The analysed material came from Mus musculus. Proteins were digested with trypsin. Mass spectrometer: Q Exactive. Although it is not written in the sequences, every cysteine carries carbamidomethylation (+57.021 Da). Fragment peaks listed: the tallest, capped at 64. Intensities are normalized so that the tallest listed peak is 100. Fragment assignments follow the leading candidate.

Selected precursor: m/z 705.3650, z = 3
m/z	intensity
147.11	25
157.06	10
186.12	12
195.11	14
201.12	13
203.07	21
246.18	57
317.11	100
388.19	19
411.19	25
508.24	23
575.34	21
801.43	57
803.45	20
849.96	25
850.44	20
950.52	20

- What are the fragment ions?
  y1 (147.11) | y2 (246.18) | y5 (575.34) | y7 (803.45) | y8 (950.52) | y14 2+ (801.43) | y15 2+ (849.96) | b2 (203.07) | b3 (317.11) | internal PP (195.11) | internal PPTD (411.19) | internal PPPTD (508.24)

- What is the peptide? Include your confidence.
  SDNVPPPTDLQFVELTDVK
Estimated probability: 99%
Also possible: none in contention

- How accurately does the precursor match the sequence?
  That is an error of +7.2 ppm, since the calculated m/z is 705.3599.

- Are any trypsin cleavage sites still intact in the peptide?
  There are none.

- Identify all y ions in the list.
  y1, y2, y5, y7, y8, y14 and y15.

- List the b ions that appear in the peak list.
  b2 and b3.